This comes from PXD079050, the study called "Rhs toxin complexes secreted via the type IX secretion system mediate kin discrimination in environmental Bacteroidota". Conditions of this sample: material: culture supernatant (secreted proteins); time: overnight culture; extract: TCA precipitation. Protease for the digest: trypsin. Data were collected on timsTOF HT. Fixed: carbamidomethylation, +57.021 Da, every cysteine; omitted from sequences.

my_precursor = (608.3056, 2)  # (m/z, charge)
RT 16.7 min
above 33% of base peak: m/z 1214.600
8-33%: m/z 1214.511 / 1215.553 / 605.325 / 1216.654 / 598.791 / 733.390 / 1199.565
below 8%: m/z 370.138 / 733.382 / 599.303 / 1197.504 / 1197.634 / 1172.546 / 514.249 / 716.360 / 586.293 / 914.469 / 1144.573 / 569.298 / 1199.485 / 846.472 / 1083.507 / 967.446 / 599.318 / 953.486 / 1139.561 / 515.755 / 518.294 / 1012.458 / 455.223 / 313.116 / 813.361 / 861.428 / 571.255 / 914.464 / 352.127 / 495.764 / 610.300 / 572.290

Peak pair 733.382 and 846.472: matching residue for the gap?
Measured gap 113.090 versus residue mass 113.084: a match to leucine or isoleucine (L/I).

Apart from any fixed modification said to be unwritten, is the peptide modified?
Yes, the peptide has cyclisation to pyroglutamate on the N-terminus.

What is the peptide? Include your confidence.
1) (pyro)-QNSGLQSENKK (confidence 99%)

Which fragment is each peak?
313.116 → b3
352.127 → b4-H2O
370.138 → b4
495.764 → y9++
518.294 → y4
599.303 → precursor-H2O++
605.325 → y5
716.360 → y6-NH3
733.382 → y6
846.472 → y7

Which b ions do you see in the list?
b3 and b4.

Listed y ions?
y4, y5, y6, y7 and y9.

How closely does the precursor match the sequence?
The expected m/z is 608.3018, making the error +6.2 ppm.

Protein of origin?
Clp protease ClpP (D1632_15465, A0A3M7LBQ8), residues 308 to 318.